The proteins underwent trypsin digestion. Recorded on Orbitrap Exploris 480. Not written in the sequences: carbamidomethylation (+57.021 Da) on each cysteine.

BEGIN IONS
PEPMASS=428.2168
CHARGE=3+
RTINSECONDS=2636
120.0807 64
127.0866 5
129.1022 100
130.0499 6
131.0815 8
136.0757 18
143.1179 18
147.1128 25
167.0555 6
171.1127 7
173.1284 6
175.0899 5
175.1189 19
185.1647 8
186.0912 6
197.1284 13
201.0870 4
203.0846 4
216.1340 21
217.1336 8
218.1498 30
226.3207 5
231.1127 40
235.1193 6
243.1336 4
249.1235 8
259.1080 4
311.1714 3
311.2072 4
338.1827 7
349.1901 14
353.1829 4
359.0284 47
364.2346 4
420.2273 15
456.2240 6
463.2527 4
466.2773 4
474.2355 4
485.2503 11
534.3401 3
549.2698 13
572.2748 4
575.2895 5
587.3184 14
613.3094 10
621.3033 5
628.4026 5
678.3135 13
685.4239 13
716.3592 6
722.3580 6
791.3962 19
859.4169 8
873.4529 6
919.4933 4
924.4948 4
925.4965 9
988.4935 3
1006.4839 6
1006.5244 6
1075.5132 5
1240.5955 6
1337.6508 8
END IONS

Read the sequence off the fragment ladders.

Taking the precursor at m/z 428.2168 with its charge of 3+, we get a neutral mass of 1281.629 Da.

y series, read from the C-terminus, starting from water plus a proton (19.018):
y1 147.1128: +128.0950 = K
y2 218.1498: +71.0370 = A
y3 349.1901: +131.0403 = M
y4 420.2273: +71.0372 = A
y5 549.2698: +129.0425 = E
y6 678.3135: +129.0437 = E
y7 791.3962: +113.0827 = L/I
y8 919.4933: +128.0971 = K
y9 1006.5244: +87.0311 = S
Beyond the last y ion, up to the whole peptide (MH+): 276.11 = a gap that could be E + F

Together the steps give {276.11}SKLEEAMAK, with each open stretch written as its mass. L is written for L/I.

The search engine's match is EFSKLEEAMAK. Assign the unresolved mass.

276.11: EF, 276.111 by calculation
Its calculated mass is 1281.627 Da, and the precursor gives 1281.629.

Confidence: confident
Fragment annotation:
m/z 147.1128: y1
m/z 218.1498: y2
m/z 349.1901: y3
m/z 420.2273: y4
m/z 549.2698: y5
m/z 678.3135: y6
m/z 791.3962: y7
m/z 919.4933: y8
m/z 1006.5244: y9
m/z 129.1022: y1-H2O
m/z 259.1080: b2-H2O
m/z 474.2355: b4-H2O
m/z 587.3184: b5-H2O
m/z 716.3592: b6-H2O
m/z 249.1235: a2
m/z 120.0807: F immonium
Likely also present: VLSAPPHFHFGQTNR (4+, m/z 427.72): y1 175.1189, y5 575.2895, y6 722.3580, y7 859.4169, y8 1006.4839, y10 1240.5955, y11 1337.6508